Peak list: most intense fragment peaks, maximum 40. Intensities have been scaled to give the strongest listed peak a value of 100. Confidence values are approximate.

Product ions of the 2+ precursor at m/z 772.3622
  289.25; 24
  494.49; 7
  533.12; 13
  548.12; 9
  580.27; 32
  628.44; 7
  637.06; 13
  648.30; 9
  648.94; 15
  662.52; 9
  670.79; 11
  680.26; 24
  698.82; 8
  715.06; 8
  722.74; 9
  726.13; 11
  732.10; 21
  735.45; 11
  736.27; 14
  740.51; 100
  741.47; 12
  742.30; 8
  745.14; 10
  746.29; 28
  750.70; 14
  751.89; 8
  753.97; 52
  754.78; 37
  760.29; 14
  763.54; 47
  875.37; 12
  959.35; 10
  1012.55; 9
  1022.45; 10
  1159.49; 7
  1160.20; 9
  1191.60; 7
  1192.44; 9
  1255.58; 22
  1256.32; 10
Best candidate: LASIHM(+15.99)ENVEDNR [secure, 99%]
Modified residues: oxidation on M6
Error: +0.1 ppm
Intensity explained: 35%
Bonds covered: 8 of 12
Protein match: Fructose-bisphosphate aldolase (KP509_13G046200, A0A8T2TD91)
Measured neutral mass: 1542.710 Da
Order not shown by the fragments: L1-A2, N8-V9, E10-D11, N12-R13
Fragment ions: 289.25: y2, 494.49: a5, 533.12: y4, 580.27: y9++, 637.06: y10++, 680.26: y11++, 746.29: y6, 763.54: p-H2O++, 875.37: y7, 1022.45: y8, 1159.49: y9, 1255.58: b11

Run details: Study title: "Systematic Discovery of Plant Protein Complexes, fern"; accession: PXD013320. Sampled organism(s): Ceratopteris richardii. Sample conditions: run type: fraction series; material: frond extract; extract: native extract, size exclusion chromatography. Proteolytic enzyme: trypsin. For these measurements the instrument was Orbitrap Fusion. Fragment masses are of low resolution, good to about 0.5 m/z.